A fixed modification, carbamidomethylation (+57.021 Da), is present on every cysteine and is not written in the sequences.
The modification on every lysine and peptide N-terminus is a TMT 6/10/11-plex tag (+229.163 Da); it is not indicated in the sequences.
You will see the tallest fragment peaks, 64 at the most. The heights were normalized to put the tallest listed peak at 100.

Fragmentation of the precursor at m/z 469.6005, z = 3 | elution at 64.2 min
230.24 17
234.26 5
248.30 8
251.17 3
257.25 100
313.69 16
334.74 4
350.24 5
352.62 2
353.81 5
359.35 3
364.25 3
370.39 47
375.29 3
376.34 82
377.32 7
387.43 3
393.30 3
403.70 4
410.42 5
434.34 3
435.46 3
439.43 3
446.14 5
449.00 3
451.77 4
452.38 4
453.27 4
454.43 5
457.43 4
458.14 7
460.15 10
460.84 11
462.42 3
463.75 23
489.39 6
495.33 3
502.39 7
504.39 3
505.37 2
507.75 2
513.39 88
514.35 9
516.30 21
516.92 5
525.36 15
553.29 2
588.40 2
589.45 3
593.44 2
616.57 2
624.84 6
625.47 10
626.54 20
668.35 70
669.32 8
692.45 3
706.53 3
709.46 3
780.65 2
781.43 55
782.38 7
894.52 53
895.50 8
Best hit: YCDLLHK (very likely)
Modifications: only the fixed ones | Intensity explained: 76% | Cleavages seen: 6 of 6 | Residues whose order the peaks leave open: none
Assigned peaks: {"y2++": 257.25, "y3++": 313.69, "y4++": 370.39, "y1": 376.34, "y1 isotope": 377.32, "b1": 393.30, "precursor-H2O+++": 463.75, "y2-H2O": 495.33, "y2": 513.39, "y2 isotope": 514.35, "b6++": 516.30, "a2": 525.36, "b2": 553.29, "y3": 626.54, "b3": 668.35, "b3 isotope": 669.32, "b4": 781.43, "b4 isotope": 782.38, "b5": 894.52, "b5 isotope": 895.50}

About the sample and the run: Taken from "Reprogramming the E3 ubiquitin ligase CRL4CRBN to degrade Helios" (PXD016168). Sampled organism(s): Homo sapiens. Conditions of this sample: run type: fraction series; strain: Jurkat; material: cells; health: T-cell acute lymphoblastic leukemia cell line; time: 4 hours; tmt channels: vehicle (DMSO) x3, ALV1 1 µM, ALV2 1 µM; fraction: 23. Proteolysis was carried out with trypsin. Instrument: Orbitrap Fusion Lumos; fragmentation: CID. Low-resolution MS/MS; allow 0.5 m/z on fragment masses.